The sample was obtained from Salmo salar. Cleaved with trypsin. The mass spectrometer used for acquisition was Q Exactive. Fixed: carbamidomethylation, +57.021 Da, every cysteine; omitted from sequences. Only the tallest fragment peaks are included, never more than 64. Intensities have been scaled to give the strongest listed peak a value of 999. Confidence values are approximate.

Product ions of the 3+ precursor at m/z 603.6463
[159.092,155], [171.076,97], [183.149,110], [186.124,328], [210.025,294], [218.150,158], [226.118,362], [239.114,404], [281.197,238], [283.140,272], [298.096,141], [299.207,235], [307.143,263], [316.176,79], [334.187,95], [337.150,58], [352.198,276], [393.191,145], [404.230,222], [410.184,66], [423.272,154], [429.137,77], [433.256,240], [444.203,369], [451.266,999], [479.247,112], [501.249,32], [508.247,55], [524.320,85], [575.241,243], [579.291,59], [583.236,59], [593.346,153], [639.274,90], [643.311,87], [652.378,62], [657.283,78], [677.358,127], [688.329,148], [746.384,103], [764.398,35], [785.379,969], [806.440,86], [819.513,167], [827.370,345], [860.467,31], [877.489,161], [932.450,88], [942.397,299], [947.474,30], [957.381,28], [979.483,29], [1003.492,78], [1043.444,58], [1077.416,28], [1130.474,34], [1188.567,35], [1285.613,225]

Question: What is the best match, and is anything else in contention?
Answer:
- GKLPQPGQAFPLMHCK [high]

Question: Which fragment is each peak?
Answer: 186.124 b2, 281.197 b3-H2O, 283.140 int. QPG, 299.207 b3, 307.143 y2, 393.191 y6²⁺, 429.137 int. MHC, 444.203 y3, 479.247 int. PLMH, 501.249 int. PGQAF, 508.247 int. PQPGQ, 524.320 b5, 575.241 y4, 579.291 int. PQPGQA, 639.274 int. PLMHC, 643.311 y11²⁺, 688.329 y5, 785.379 y6, 806.440 b8, 860.467 b9-NH3, 877.489 b9, 932.450 y7, 1003.492 y8, 1188.567 y10, 1285.613 y11

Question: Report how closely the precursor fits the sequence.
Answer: theoretical_mz=603.6481; error=-3.0 ppm.

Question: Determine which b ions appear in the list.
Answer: b2, b3, b5, b8 and b9.

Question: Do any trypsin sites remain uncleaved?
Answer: Missed after K2; count 1.